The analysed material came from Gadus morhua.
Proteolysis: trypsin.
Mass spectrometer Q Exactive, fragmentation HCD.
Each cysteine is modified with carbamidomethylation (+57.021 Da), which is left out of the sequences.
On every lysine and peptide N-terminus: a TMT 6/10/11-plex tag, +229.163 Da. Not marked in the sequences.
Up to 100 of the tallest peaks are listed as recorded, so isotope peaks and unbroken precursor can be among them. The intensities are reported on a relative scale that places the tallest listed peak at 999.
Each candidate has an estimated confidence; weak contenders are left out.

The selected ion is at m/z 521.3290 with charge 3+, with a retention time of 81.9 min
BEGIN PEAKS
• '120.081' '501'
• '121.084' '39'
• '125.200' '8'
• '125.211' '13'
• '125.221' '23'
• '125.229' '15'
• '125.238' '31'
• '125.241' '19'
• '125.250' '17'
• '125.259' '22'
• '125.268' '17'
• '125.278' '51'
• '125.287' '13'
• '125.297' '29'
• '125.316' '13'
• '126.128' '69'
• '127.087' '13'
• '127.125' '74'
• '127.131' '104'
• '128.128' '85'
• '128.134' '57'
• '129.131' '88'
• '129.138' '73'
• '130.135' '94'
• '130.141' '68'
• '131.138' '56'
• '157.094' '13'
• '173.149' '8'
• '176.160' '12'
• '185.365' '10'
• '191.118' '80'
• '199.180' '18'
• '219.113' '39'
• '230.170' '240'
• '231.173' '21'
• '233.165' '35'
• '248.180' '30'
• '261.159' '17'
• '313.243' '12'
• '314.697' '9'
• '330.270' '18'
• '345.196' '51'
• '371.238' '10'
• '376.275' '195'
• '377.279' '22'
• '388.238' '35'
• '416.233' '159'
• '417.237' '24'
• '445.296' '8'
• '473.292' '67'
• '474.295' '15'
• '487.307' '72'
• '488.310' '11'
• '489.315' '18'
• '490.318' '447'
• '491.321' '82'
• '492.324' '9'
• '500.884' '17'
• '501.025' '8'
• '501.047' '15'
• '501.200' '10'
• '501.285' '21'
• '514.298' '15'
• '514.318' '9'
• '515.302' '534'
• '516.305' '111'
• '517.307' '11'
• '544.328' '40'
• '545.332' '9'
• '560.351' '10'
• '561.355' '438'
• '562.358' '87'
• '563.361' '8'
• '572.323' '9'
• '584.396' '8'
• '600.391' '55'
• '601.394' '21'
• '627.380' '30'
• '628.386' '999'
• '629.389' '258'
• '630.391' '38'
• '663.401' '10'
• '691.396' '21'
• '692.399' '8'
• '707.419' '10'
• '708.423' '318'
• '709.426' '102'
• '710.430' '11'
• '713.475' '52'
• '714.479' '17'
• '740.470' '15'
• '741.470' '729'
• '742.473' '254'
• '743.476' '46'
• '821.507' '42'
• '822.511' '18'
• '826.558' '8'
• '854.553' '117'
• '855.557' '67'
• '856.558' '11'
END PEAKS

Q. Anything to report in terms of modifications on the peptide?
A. None to report.

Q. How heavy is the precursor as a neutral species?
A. 1560.965 Da, from (m/z − 1.00728) × 3.

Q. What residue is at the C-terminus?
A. That is lysine (K).

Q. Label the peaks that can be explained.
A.
376.28	y1 +K
490.32	y2 +N
561.36	y3 +A
708.42	y4 +F
821.51	y5 +I
345.20	b1 +D
416.23	b2 +A
515.30	b3 +V
628.39	b4 +L
741.47	b5 +L
854.55	b6 +I
473.29	y2-NH3
544.33	y3-NH3
691.40	y4-NH3
388.24	a2
487.31	a3
600.39	a4
713.48	a5
826.56	a6
191.12	internal FA-CO
219.11	internal FA
233.17	internal IF-CO
261.16	internal IF
120.08	Imm-F
230.17	intact tag
126.13	tag reporter
127.13	tag reporter
127.13	tag reporter
128.13	tag reporter
128.13	tag reporter
129.13	tag reporter
129.14	tag reporter
130.14	tag reporter
130.14	tag reporter
131.14	tag reporter
121.08	Imm-F iso1
231.17	intact tag iso1
377.28	y1 iso1
417.24	b2 iso1
474.30	y2-NH3 iso1
488.31	a3 iso1
491.32	y2 iso1
492.32	y2 iso2
516.31	b3 iso1
517.31	b3 iso2
545.33	y3-NH3 iso1
562.36	y3 iso1
563.36	y3 iso2
601.39	a4 iso1
629.39	b4 iso1
630.39	b4 iso2
692.40	y4-NH3 iso1
709.43	y4 iso1
710.43	y4 iso2
714.48	a5 iso1
742.47	b5 iso1
743.48	b5 iso2
822.51	y5 iso1
855.56	b6 iso1
856.56	b6 iso2

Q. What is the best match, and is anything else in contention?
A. DAVLLIFANK
Estimated probability: 0.99
Close rivals: none

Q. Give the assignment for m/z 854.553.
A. Peak m/z 854.553 -> b6: the first 6 residues (DAVLLI), charge 1+.

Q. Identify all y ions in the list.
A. y1, y2, y3, y4 and y5.

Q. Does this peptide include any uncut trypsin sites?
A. No, none.

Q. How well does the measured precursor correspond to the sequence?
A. theoretical_mz=521.3288; error=+0.4 ppm.